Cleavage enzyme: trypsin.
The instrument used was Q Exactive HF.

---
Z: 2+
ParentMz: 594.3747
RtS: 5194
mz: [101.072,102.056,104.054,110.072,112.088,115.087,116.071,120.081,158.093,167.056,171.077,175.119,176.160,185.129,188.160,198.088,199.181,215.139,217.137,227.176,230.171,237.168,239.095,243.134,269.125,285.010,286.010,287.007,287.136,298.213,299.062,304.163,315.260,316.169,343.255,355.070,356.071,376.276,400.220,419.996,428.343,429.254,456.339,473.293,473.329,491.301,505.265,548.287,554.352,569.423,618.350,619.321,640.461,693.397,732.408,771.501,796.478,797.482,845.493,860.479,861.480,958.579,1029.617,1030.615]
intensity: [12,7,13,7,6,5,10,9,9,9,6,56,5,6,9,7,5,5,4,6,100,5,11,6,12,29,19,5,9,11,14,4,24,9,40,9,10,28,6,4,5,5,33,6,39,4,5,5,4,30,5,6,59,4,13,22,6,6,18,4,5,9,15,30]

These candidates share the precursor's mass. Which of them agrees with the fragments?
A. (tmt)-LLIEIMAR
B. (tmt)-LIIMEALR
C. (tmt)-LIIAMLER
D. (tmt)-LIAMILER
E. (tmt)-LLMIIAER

Best fit: C

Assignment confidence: secure, 99%
Peak assignments: imm. E = 102.056, imm. M = 104.054, imm. R-NH3 = 112.088, y1-NH3 = 158.093, y1 = 175.119, intact tag = 230.171, y2-NH3 = 287.136, internal-IIA = 298.213, y2 = 304.163, a1 = 315.260, internal-IAM = 316.169, b1 = 343.255, y3-NH3 = 400.220, a2 = 428.343, internal-IIAM = 429.254, b2 = 456.339, y4 = 548.287, b3 = 569.423, y5 = 619.321, b4 = 640.461, y6 = 732.408, b5 = 771.501, y7 = 845.493